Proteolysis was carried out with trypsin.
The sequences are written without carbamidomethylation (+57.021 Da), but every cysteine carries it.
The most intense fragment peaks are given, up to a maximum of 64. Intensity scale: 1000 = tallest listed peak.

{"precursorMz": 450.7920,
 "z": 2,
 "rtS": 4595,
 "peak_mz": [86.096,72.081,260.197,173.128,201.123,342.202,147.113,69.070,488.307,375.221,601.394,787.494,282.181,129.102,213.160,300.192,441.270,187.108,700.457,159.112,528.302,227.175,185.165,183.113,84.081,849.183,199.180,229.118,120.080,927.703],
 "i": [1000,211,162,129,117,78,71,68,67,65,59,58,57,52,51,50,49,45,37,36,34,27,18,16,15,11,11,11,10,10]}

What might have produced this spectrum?
ISVLIDIK
Confidence in the match: 0.99
Close rivals: -

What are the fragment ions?
* 147.113 = y1+
* 260.197 = y2+
* 375.221 = y3+
* 488.307 = y4+
* 601.394 = y5+
* 700.457 = y6+
* 787.494 = y7+
* 201.123 = b2+
* 300.192 = b3+
* 129.102 = y1-H2O+
* 183.113 = b2-H2O+
* 282.181 = b3-H2O+
* 173.128 = a2+
* 159.112 = int SV-CO
* 185.165 = int VL-CO
* 187.108 = int SV
* 199.180 = int LI-CO
* 213.160 = int VL
* 227.175 = int LI
* 229.118 = int ID
* 342.202 = int LID
* 441.270 = int VLID
* 72.081 = imm(V)
* 84.081 = imm(K-NH3)
* 86.096 = imm(L/I)

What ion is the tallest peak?
Peak m/z 86.096 -> imm(L/I): the immonium ion of leucine or isoleucine.